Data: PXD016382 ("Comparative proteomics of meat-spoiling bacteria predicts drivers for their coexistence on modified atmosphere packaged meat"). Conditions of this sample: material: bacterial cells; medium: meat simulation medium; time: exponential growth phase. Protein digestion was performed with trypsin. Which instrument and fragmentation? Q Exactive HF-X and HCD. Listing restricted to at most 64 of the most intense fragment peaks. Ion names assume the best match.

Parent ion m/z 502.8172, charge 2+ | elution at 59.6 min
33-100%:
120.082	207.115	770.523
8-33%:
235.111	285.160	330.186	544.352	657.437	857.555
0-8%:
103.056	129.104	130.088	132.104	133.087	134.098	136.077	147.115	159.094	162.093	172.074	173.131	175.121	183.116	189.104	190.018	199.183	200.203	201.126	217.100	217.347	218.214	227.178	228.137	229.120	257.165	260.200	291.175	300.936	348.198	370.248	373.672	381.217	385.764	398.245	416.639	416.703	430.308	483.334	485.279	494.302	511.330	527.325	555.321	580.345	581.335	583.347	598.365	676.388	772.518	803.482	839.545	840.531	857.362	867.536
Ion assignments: 120.082 [imm. F] | 129.104 [y1-18] | 130.088 [y1-17] | 147.115 [y1] | 172.074 [NG internal] | 173.131 [SL-28 internal] | 183.116 [SL-18 internal] | 199.183 [LL-28 internal] | 201.126 [SL internal] | 207.115 [a2] | 217.100 [b2-18] | 227.178 [LL internal] | 228.137 [LN internal] | 235.111 [b2] | 260.200 [y2] | 285.160 [LNG internal] | 330.186 [b3-18] | 348.198 [b3] | 385.764 [y7(2+)] | 398.245 [LLNG internal] | 430.308 [y4] | 494.302 [prec-17(2+)] | 527.325 [y5-17] | 544.352 [y5] | 657.437 [y6] | 770.523 [y7] | 839.545 [y8-18] | 840.531 [y8-17] | 857.555 [y8]
Call: FSLLNGLIK
Probability correct: 99%
Also possible: nothing close
Theoretical neutral mass: 1003.6066 Da; Neutral mass: 1003.620 Da; Residues whose order the peaks leave open: G6-L7